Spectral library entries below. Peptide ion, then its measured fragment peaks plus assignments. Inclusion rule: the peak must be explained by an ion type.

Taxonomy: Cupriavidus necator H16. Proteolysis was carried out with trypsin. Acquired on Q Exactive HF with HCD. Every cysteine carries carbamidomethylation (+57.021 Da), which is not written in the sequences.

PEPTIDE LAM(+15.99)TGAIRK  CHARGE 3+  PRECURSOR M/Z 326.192
74.061 0.04 "y1²⁺", 84.081 0.04 "imm. K-NH3", 86.097 1.00 "imm. L/I", 129.102 0.01 "y1-H2O",
130.087 0.02 "y1-NH3", 147.113 0.03 "y1", 157.134 0.14 "a2", 185.129 0.06 "b2",
219.080 0.09 "int(AM(+15.99))", 221.095 0.02 "int(M(+15.99)T-CO)", 249.091 0.02 "int(M(+15.99)T)", 272.682 0.01 "y5²⁺",
303.214 0.04 "y2", 314.200 0.12 "y6-H2O²⁺", 320.127 0.02 "int(AM(+15.99)T)", 323.206 0.07 "y6²⁺",
364.725 0.06 "y7-CH4SO²⁺", 387.718 0.05 "y7-H2O²⁺", 396.724 0.10 "y7²⁺", 400.243 0.17 "y8-CH4SO²⁺",
416.298 0.05 "y3", 423.237 0.06 "y8-H2O²⁺", 432.242 0.16 "y8²⁺", 487.335 0.05 "y4",
544.357 0.18 "y5", 627.393 0.03 "y6-H2O", 645.405 0.25 "y6"
Match confidence: 99%

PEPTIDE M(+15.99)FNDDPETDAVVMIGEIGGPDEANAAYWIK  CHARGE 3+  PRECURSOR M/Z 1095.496
228.134 0.04 "int(IGG)", 231.116 0.05 "int(VM)", 245.132 0.06 "int(MI)", 260.197 0.15 "y2",
267.116 0.05 "a2", 295.111 0.06 "b2", 300.155 0.14 "int(IGE)", 302.153 0.07 "int(MIG)",
342.129 0.03 "int(DPE)", 357.176 0.04 "int(GEIG)", 431.195 0.09 "int(MIGE)", 443.176 0.04 "int(DPET)",
446.276 0.28 "y3", 514.214 0.04 "int(PETDA)", 524.180 0.04 "b4", 609.339 0.22 "y4",
613.283 0.07 "int(PETDAV)", 639.208 0.20 "b5", 639.309 0.14 "y11²⁺", 667.822 0.05 "y12²⁺",
680.376 0.13 "y5", 751.413 0.10 "y6", 752.873 0.05 "y14²⁺", 865.306 0.06 "b7",
865.455 0.14 "y7", 936.493 0.15 "y8", 966.349 0.04 "b8", 1065.540 0.09 "y9",
1081.376 0.10 "b9", 1134.394 0.05 "b10-H2O", 1152.413 0.32 "b10", 1180.564 0.05 "y10",
1187.481 0.04 "b11-CH4SO", 1233.473 0.08 "b11-H2O", 1251.483 0.46 "b11", 1277.616 0.42 "y11",
1332.539 0.07 "b12-H2O", 1334.643 0.53 "y12", 1350.551 0.36 "b12", 1391.659 1.00 "y13",
1463.578 0.04 "b13-H2O", 1464.570 0.04 "b13-NH3", 1481.591 0.19 "b13", 1504.742 0.16 "y14",
1594.675 0.07 "b14", 1633.788 0.06 "y15", 1690.807 0.24 "y16", 1803.888 0.04 "y17"
Match confidence: 99%

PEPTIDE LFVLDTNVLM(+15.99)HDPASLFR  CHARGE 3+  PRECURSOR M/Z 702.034
175.119 0.08 "y1", 185.165 0.12 "int(VL-CO)", 213.160 0.06 "int(VL)", 216.098 0.04 "int(TN)",
219.149 0.10 "int(FV-CO)", 229.118 0.06 "int(LD)", 233.165 1.00 "a2", 247.144 0.06 "int(FV)",
261.160 0.91 "b2", 315.166 0.04 "int(TNV)", 322.187 0.04 "y2", 331.125 0.05 "int(DTN)",
360.228 0.20 "b3", 430.193 0.07 "int(DTNV)", 522.304 0.04 "y4", 601.803 0.06 "y10²⁺",
651.333 0.07 "y11²⁺", 676.360 0.04 "y12-CH4SO²⁺", 690.393 0.68 "y6", 708.359 0.06 "y12²⁺",
726.883 0.07 "y13-CH4SO²⁺", 758.882 0.18 "y13²⁺", 784.397 0.13 "y14-CH4SO²⁺", 805.420 0.14 "y7",
807.388 0.04 "y14-H2O²⁺", 807.888 0.06 "y14-NH3²⁺", 816.396 0.31 "y14²⁺", 840.938 0.22 "y15-CH4SO²⁺",
863.929 0.04 "y15-H2O²⁺", 864.432 0.08 "y15-NH3²⁺", 872.938 0.42 "y15²⁺", 890.473 0.23 "y16-CH4SO²⁺",
913.966 0.05 "y16-NH3²⁺", 922.472 0.43 "y16²⁺", 942.483 0.25 "y8", 996.004 0.07 "y17²⁺",
1025.514 0.13 "y9-CH4SO", 1089.514 0.15 "y9", 1138.601 0.14 "y10-CH4SO", 1202.599 0.15 "y10"
Match confidence: 99%

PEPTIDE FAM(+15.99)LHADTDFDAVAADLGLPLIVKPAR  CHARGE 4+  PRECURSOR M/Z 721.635
201.123 0.04 "int(DL-CO)", 211.144 0.07 "int(LP)", 219.113 0.04 "b2", 229.118 0.05 "int(DL)",
242.150 0.05 "int(AVA)", 258.109 0.11 "int(AAD)", 263.103 0.07 "int(DF)", 286.140 0.13 "int(DAV)",
324.228 0.04 "int(LPL)", 343.210 0.11 "y3", 357.177 0.11 "int(DAVA)", 447.300 0.42 "y8²⁺",
471.303 0.11 "y4", 503.843 0.04 "y9²⁺", 509.718 0.08 "b9²⁺", 532.353 0.16 "y10²⁺",
570.372 0.16 "y5", 588.895 0.13 "y11²⁺", 631.762 0.04 "b11-H2O²⁺", 640.766 0.38 "b11²⁺",
646.408 0.14 "y12²⁺", 667.281 0.04 "b12-H2O²⁺", 676.285 0.15 "b12²⁺", 681.927 0.17 "y13²⁺",
683.458 0.10 "y6", 717.446 0.30 "y14²⁺", 766.980 0.07 "y15²⁺", 796.540 0.06 "y7",
893.593 1.00 "y8", 903.400 0.04 "b8", 1006.676 0.04 "y9", 1018.428 0.22 "b9",
1063.699 0.17 "y10", 1165.501 0.04 "b10", 1280.526 0.12 "b11", 1287.567 0.05 "b12-CH4SO",
1351.564 0.24 "b12"
Match confidence: 99%

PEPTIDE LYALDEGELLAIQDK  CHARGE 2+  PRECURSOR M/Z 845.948
129.102 0.15 "y1-H2O", 136.076 0.79 "imm. Y", 147.113 0.14 "y1", 157.134 0.16 "int(AL-CO)",
185.129 0.11 "int(AL)", 201.124 0.34 "int(LD-CO)", 229.118 0.27 "int(LD)", 235.108 0.14 "int(YA)",
249.160 1.00 "a2", 262.140 0.19 "y2", 277.155 0.99 "b2", 300.155 0.14 "int(ALD)",
348.192 0.81 "b3", 372.188 0.18 "y3-H2O", 373.171 0.16 "y3-NH3", 390.198 0.28 "y3",
463.219 0.09 "int(YALD)", 503.283 0.35 "y4", 574.320 0.49 "y5", 687.403 0.26 "y6",
800.487 0.21 "y7", 986.555 0.45 "y9", 1115.596 0.30 "y10", 1117.587 0.10 "b10",
1230.623 0.56 "y11", 1343.707 0.29 "y12", 1414.744 0.38 "y13"
Match confidence: 99%

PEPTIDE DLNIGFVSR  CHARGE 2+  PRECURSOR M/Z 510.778
72.081 0.12 "imm. V", 86.097 0.24 "imm. L/I", 87.056 0.08 "imm. N", 88.040 0.05 "a1",
112.087 0.03 "imm. R-NH3", 120.081 1.00 "imm. F", 158.092 0.03 "y1-NH3", 175.119 0.12 "y1",
200.139 0.04 "int(LN-CO)", 201.123 0.21 "a2", 228.134 0.02 "int(LN)", 229.118 0.09 "b2",
262.151 0.02 "y2", 343.161 0.07 "b3", 508.289 0.02 "y4", 565.309 0.18 "y5",
678.393 0.05 "y6", 792.436 0.06 "y7"
Match confidence: 99%